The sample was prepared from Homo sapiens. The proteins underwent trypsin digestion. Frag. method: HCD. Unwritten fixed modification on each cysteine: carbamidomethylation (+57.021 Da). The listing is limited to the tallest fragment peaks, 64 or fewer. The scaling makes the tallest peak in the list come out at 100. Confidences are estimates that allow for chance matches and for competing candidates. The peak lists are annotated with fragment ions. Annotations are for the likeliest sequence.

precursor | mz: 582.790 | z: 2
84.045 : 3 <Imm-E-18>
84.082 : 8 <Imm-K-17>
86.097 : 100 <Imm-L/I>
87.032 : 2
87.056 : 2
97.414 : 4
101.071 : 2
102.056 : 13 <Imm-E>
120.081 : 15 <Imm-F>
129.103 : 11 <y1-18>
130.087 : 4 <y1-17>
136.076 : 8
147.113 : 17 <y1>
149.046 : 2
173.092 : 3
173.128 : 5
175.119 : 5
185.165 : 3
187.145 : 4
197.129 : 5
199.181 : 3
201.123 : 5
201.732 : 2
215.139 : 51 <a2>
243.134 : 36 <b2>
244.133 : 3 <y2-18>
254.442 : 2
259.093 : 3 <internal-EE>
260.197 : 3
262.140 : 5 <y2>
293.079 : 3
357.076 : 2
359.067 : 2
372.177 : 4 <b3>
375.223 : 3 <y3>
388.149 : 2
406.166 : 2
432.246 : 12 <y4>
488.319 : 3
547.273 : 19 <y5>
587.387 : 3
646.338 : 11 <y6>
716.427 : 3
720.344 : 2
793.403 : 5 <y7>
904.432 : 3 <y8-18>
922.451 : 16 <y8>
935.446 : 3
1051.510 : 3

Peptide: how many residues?
10 residues in total.

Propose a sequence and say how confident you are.
LEEFVN[+0.9840]GLDK
Assignment confidence: 99%

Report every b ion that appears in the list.
b2 and b3.

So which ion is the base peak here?
m/z 86.097 is assigned as Imm-L/I, that is, the immonium ion of leucine or isoleucine.

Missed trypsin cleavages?
No.

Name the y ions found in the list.
y1, y2, y3, y4, y5, y6, y7 and y8.